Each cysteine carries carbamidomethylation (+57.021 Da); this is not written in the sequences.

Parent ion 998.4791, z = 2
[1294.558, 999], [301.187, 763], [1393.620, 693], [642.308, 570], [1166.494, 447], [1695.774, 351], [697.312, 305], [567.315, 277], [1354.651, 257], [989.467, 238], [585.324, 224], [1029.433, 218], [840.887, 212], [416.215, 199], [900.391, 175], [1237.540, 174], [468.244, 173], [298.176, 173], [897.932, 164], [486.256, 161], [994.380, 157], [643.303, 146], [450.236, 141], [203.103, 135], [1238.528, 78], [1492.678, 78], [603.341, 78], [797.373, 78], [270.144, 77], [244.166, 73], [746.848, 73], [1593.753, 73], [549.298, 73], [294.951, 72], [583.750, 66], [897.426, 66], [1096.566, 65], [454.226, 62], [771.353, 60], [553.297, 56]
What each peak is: 244.166: y2; 301.187: y3; 416.215: y4; 642.308: y6; 771.353: y7; 900.391: y8; 1029.433: y9; 1166.494: y10; 583.750: y10^2+; 1237.540: y11; 1294.558: y12; 1393.620: y13; 697.312: y13^2+; 1492.678: y14; 746.848: y14^2+; 1593.753: y15; 797.373: y15^2+; 840.887: y16^2+; 897.426: y17^2+; 203.103: b2; 603.341: b6; 1096.566: b11; 1354.651: b13; 1695.774: b16; 298.176: b3-18; 486.256: b5-18; 585.324: b6-18; 989.467: precursor-18^2+
Rank 1: TTISTVVGAHEEEPEDGPK (99%)
Formula: C84H134N22O34
Precursor mass error: +0.2 ppm
Share of listed intensity explained: 83%
From protein: Substance-P receptor (TACR1, P25103)
Location: 356-374
Protein's organism: Homo sapiens
Measured neutral mass: 1994.944 Da
Stretches of unproven order: P14-E15, P18-K19

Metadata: The sample material stems from Homo sapiens. These are HCD spectra.